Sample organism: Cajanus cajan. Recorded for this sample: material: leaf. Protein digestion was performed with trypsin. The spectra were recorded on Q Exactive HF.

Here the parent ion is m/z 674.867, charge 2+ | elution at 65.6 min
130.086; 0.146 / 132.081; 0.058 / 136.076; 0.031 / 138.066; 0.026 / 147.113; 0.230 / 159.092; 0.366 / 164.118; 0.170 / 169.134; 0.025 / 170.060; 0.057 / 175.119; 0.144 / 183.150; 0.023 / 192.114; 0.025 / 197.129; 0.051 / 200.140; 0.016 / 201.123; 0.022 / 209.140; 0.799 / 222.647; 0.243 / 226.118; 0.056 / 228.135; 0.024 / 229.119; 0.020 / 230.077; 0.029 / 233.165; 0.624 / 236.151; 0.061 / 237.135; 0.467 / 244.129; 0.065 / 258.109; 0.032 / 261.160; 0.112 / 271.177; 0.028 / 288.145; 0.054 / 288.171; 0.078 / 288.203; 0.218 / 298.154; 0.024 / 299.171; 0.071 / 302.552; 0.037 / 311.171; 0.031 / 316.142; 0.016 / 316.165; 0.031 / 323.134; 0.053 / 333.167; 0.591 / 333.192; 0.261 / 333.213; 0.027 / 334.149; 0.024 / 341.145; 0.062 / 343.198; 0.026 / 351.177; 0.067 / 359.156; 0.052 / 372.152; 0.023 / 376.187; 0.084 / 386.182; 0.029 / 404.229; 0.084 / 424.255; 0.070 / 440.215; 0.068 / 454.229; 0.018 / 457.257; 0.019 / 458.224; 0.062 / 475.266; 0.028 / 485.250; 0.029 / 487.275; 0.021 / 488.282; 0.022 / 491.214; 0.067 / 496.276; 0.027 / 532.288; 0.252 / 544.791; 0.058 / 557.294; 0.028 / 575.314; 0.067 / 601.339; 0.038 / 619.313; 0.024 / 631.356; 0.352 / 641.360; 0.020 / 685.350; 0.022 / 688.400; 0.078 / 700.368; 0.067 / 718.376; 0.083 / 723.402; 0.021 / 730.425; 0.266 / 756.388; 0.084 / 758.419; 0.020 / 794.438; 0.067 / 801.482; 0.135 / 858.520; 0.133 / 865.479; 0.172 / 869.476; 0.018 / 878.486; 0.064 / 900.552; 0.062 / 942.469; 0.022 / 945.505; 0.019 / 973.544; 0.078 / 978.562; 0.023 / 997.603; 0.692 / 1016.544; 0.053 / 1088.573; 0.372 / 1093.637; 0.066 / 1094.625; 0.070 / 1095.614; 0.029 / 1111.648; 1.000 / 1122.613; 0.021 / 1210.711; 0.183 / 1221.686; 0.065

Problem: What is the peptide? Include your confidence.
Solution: FIDDKVVGAAWK, very strong

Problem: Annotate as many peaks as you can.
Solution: 233.165 = a2 | 1088.573 = y10 | 159.092 = imm W | 631.356 = y6 | 730.425 = y7 | 333.192 = y2 | 532.288 = y5 | 147.113 = y1 | 130.086 = y1-NH3 | 858.520 = y8 | 261.160 = b2 | 404.229 = y3 | 376.187 = b3 | 718.376 = b6 | 973.544 = y9 | 299.171 = int. VGAA | 700.368 = b6-H2O | 351.177 = b6-NH3++ | 491.214 = b4 | 458.224 = int. DDKV | 544.791 = y10++ | 1016.544 = b10 | 359.156 = int. DDK | 601.339 = y11++ | 316.165 = y2-NH3 | 386.182 = int. GAAW | 475.266 = y4 | 343.198 = int. DKV | 228.135 = int. VGA | 619.313 = b5 | 487.275 = y9++ | 457.257 = y4-H2O | 945.505 = b9
Likely co-fragmented peptide: HVNPVLLSAEIR [z=2] - 175.119 = y1 | 237.135 = b2 | 288.203 = y2 | 488.282 = y4 | 575.314 = y5 | 688.400 = y6 | 801.482 = y7 | 900.552 = y8 | 997.603 = y9 | 1111.648 = y10 | 1210.711 = y11